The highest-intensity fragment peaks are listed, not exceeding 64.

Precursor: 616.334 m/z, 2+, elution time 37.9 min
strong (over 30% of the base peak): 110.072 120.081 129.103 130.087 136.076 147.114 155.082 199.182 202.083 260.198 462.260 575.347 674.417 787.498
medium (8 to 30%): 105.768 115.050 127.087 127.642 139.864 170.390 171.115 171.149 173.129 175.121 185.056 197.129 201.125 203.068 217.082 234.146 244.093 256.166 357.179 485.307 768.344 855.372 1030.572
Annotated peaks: 129.103 = y1-H2O, 674.417 = y6, 147.114 = y1, 202.083 = b2, 787.498 = y7, 260.198 = y2, 130.087 = y1-NH3, 575.347 = y5, 462.260 = y4, 357.179 = internal-NEI, 185.056 = b2-NH3, 1030.572 = y9
Top hit: SNNEIVISDIK
Assignment confidence: 0.99
Close rivals: nothing close
Mods: none
Monoisotopic mass: 1230.6456 Da
From protein: Exonuclease V, mitochondrial (EXO5, P38289)
Protein's organism: Saccharomyces cerevisiae
Observed mass: 1230.653 Da
Order taken from the database: S1-N2, N3-E4, S8-D9

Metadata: Sample organism: Saccharomyces cerevisiae. Conditions of this sample: material: mitochondria; genotype: wild type; method: Orbitrap Exploris 480, DDA positive mode. Digestion of the proteins employed trypsin. The experiment used HCD for fragmentation.